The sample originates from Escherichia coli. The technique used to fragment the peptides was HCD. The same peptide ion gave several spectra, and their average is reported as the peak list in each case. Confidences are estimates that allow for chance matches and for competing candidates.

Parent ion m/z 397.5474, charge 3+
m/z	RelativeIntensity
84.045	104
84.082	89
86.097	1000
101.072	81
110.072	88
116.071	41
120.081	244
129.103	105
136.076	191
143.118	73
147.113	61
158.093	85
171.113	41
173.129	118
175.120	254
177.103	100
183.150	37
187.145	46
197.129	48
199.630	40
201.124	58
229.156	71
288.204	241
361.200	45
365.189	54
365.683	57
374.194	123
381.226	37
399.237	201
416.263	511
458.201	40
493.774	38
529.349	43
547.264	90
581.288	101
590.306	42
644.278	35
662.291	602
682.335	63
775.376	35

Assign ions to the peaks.
175.120 y1+; 288.204 y2+; 416.263 y3+; 529.349 y4+; 493.774 y8++; 361.200 b3+; 547.264 b5+; 662.291 b6+; 775.376 b7+; 158.093 y1-NH3+; 399.237 y3-NH3+; 644.278 b6-H2O+; 177.103 a2+; 458.201 int(RADD); 84.045 Q-NH3 immonium; 86.097 L/I immonium; 101.072 Q immonium; 120.081 F immonium

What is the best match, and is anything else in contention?
GFRADDIQIR, secure

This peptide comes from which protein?
Pantothenate synthetase (panC, P31663), residues 237 to 246.

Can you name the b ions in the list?
b3, b5, b6 and b7.

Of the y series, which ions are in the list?
y1, y2, y3, y4 and y8.